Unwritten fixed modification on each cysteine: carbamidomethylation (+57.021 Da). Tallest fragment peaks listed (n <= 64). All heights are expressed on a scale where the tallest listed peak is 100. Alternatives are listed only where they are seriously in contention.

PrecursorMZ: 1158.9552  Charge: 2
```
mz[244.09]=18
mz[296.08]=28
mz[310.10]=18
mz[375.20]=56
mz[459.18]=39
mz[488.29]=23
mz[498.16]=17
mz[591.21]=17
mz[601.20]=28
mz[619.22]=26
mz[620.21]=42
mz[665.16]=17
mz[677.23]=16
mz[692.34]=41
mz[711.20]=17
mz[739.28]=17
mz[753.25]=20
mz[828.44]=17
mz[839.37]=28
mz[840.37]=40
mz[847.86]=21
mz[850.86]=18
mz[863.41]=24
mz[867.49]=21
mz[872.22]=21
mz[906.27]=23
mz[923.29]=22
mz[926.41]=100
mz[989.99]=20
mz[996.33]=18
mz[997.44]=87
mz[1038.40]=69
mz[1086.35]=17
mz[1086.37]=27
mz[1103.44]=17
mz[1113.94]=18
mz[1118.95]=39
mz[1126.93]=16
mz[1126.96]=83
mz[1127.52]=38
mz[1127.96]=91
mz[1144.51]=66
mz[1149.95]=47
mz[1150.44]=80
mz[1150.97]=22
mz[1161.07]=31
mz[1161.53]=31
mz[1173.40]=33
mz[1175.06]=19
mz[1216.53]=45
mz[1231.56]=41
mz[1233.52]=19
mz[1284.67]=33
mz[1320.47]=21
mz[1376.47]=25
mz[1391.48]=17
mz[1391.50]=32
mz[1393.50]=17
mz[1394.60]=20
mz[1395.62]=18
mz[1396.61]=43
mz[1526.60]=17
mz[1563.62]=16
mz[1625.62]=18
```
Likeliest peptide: NQESCGSCYSFASM(+15.99)GM(+15.99)LEAR
Assignment confidence: almost certain, 98%
Alternatives: none in contention
Calculated mass: 2315.8915 Da
Organism: Mus musculus
Neutral mass: 2315.896 Da
Residues whose order the peaks leave open: N1-S4, G6-C8, G15-M16, E18-R20
Peak identities: 375.20 y3, 459.18 b4, 488.29 y4, 601.20 b5-18, 619.22 b5, 692.34 y6, 839.37 y7, 906.27 b8-17, 923.29 b8, 926.41 y8, 997.44 y9, 1086.37 b9, 1126.96 prec-64(2+), 1144.51 y10, 1149.95 prec-18(2+), 1150.44 prec-17(2+), 1173.40 b10, 1231.56 y11, 1320.47 b11, 1391.50 b12, 1394.60 y12

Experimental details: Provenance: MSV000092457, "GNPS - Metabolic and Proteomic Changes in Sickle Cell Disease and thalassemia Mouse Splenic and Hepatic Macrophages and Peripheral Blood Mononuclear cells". The sample was sourced from Mus musculus. The study asks how macrophage metabolism and proteome are reprogrammed in two mouse models of beta-globin disorders: Berkeley sickle cell mice (Berk-ss) and beta-thalassemia mice (Hbbth3/+). Both are compared with background C57BL6/J mice. Spleen macrophages, liver macrophages and peripheral blood mononuclear cells were profiled by metabolomics and proteomics. Experimental condition: material: spleen macrophages; health: beta-thalassemia; genotype: Hbbth3/+ (heterozygous beta1/beta2 globin deletion). The peptides come from proteins digested with trypsin. The instrument was timsTOF Pro 2.